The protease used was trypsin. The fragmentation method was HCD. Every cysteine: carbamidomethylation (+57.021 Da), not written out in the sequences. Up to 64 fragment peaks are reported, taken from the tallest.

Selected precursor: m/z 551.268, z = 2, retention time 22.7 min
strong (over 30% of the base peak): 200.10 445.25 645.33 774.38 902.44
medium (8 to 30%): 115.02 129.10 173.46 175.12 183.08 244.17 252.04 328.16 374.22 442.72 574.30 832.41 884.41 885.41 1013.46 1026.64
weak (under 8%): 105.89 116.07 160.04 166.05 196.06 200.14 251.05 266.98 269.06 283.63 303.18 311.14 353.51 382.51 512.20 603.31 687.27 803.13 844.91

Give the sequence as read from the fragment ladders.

The precursor at m/z 551.268 with charge 2+ has a neutral mass of 1100.521 Da.

y series from the C-terminal end, starting value H2O + H+ (19.018):
y1 175.12: +156.10 = R
y2 303.18: +128.06 = Q
y3 374.22: +71.04 = A
y4 445.25: +71.03 = A
y5 574.30: +129.05 = E
y6 645.33: +71.03 = A
y7 774.38: +129.05 = E
y8 902.44: +128.06 = Q
MH+ - last y ion: 199.09 = a gap that could be A + Q

b-ion series, N-terminus onward, starting at 1.007 (a proton):
b2 200.10: +199.09 = a gap that could be A + Q
b3 328.16: +128.06 = Q

These steps get as far as <199.09>QEAEAAQR, leaving the gaps open.

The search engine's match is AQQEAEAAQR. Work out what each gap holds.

199.09 Da is AQ, whose residues add up to 199.096.
Total: 1100.521 Da calculated, 1100.521 Da from the precursor.

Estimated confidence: confident
Fragment matches: 175.12 (y1), 303.18 (y2), 374.22 (y3), 445.25 (y4), 574.30 (y5), 645.33 (y6), 774.38 (y7), 902.44 (y8), 200.10 (b2), 328.16 (b3), 885.41 (y8-NH3), 442.72 (y8-H2O^2), 1013.46 (y9-NH3), 183.08 (b2-NH3), 311.14 (b3-NH3)